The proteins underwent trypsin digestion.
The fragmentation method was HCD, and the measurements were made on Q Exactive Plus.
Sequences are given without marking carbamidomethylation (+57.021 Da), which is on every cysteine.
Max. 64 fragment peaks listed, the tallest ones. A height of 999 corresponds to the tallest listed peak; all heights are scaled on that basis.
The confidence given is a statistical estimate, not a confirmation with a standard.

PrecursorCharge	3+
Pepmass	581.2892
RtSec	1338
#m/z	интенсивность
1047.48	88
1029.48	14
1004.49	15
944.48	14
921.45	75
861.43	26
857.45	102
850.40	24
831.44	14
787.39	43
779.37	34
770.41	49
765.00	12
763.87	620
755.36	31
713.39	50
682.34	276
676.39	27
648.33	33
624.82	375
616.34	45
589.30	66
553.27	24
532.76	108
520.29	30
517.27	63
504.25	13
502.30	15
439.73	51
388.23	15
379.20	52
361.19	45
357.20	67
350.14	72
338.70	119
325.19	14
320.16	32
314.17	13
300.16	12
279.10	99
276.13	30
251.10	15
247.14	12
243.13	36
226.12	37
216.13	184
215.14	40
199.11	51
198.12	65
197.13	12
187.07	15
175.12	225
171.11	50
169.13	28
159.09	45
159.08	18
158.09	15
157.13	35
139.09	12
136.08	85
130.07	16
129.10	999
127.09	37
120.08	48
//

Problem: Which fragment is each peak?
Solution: imm. Y (136.08), y1-NH3 (158.09), DA-CO internal (159.08), IG internal (171.11), y1 (175.12), DA internal (187.07), TL-H2O internal (197.13), b2-H2O (198.12), b2-NH3 (199.11), TL internal (215.14), b2 (216.13), YD-CO internal (251.10), YD internal (279.10), DAI internal (300.16), y5^2 (338.70), YDA internal (350.14), b3-H2O (361.19), b3 (379.20), y7^2 (439.73), y8^2 (504.25), y4 (520.29), y9^2 (532.76), y10^2 (589.30), y11^2 (624.82), y5 (676.39), y12^2 (682.34), y13^2 (763.87), y7-NH3 (861.43), y9-NH3 (1047.48)

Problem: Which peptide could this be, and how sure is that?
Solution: SKYDAIGESDRMTLR [0.99]

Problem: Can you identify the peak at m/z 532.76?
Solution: The annotation at m/z 532.76 is y9^2, which stands for the last 9 residues (GESDRMTLR), charge 2+.

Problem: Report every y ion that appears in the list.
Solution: y1, y4, y5, y7, y8, y9, y10, y11, y12 and y13.

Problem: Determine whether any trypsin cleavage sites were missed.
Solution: After K2 and R11; 2 in total.

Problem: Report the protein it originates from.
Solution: Methyltransferase (CCNA_02340, A0A0H3CA74), residues 261 to 275.